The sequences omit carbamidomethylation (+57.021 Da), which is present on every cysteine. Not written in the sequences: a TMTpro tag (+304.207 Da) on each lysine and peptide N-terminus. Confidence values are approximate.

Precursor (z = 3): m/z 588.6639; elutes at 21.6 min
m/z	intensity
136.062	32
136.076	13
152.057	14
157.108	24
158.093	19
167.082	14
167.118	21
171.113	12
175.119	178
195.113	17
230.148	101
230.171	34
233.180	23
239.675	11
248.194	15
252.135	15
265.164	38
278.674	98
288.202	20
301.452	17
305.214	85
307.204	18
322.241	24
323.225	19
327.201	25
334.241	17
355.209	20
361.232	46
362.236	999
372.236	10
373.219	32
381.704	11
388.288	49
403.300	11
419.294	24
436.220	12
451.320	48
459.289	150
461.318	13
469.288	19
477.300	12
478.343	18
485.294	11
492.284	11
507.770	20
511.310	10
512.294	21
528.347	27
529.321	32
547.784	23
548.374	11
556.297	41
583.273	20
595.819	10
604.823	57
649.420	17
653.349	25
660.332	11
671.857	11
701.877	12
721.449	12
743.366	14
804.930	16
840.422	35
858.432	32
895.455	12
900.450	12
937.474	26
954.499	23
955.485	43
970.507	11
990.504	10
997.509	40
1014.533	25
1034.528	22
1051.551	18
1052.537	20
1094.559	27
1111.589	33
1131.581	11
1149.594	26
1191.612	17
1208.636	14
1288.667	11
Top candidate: GPPPPPTASEPTRR (99%)
PTMs: only the fixed ones
Formula: C71[13C]7H127N21[15N]2O23
Mass error: +2.7 ppm
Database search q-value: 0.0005
Organism: Mus musculus
Residues the ladder does not order: P6-E10, P11-R13
Peak identities:
mz,ion
157.108,y1-H2O
158.093,y1-NH3
167.118,int PP-CO
175.119,y1
195.113,int PP
265.164,y4(2+)
305.214,whole tag
334.241,a1
355.209,int PTR
362.236,b1
459.289,b2
507.770,y9(2+)
511.310,y4-H2O
512.294,y4-NH3
528.347,a3
529.321,y4
547.784,y10-NH3(2+)
556.297,y10(2+)
583.273,int PPTASE
595.819,y11-H2O(2+)
604.823,y11(2+)
653.349,y12(2+)
701.877,y13(2+)
900.450,y8-NH3
997.509,y9-NH3
1014.533,y9
1094.559,y10-NH3
1111.589,y10
1191.612,y11-NH3
1208.636,y11
1288.667,y12-NH3

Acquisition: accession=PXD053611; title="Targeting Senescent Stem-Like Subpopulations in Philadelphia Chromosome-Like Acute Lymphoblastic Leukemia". The biological source of the sample is Mus musculus. Experimental condition: run type: fraction series; material: leukemia cells from xenograft; health: CRLF2-rearranged Ph-like B-cell acute lymphoblastic leukemia; treatment: ruxolitinib in vivo; extract: TiO2 phosphopeptide enrichment; mixed channels: ruxolitinib 0, 3, 7, 28, 56 days in two xenograft models; fraction: 10. Digest: trypsin. For these measurements the instrument was Q Exactive HF and fragmentation was done by HCD.